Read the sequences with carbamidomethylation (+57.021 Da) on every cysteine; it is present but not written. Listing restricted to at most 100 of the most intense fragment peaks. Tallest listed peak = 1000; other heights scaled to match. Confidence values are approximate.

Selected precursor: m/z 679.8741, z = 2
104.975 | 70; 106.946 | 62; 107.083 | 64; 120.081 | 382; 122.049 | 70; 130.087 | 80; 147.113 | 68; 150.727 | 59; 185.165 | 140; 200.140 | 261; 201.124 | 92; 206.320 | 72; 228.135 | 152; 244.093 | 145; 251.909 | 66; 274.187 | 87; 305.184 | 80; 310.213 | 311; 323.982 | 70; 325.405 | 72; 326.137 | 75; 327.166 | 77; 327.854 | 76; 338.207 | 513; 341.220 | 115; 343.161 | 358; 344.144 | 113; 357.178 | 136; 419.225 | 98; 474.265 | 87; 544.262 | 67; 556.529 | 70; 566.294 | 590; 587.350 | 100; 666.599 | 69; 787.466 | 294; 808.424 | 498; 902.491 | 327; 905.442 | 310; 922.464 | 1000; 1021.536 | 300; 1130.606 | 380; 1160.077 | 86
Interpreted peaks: 120.081 immonium F, 130.087 y1-17, 147.113 y1, 244.093 int. NE, 305.184 y3, 310.213 a3, 338.207 b3, 343.161 int. VNE, 357.178 int. NEI, 419.225 y4, 566.294 y5, 808.424 y7, 905.442 y8-17, 922.464 y8, 1021.536 y9
Call: [Gln->pyro-Glu]-QLIVNEIFNGTK - probable
Formula: C62H99N15O19 | Mass error: +7.0 ppm | Share of listed intensity explained: 60% | Cleavages seen: 7 of 11 | Species: Homo sapiens

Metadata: The sample originates from Homo sapiens. Recorded for this sample: material: stimulated saliva; extract: LysC and trypsin digest; method: nano-LC C18 reversed phase, Q Exactive HF, top12 DDA HCD. The fragmentation method was HCD.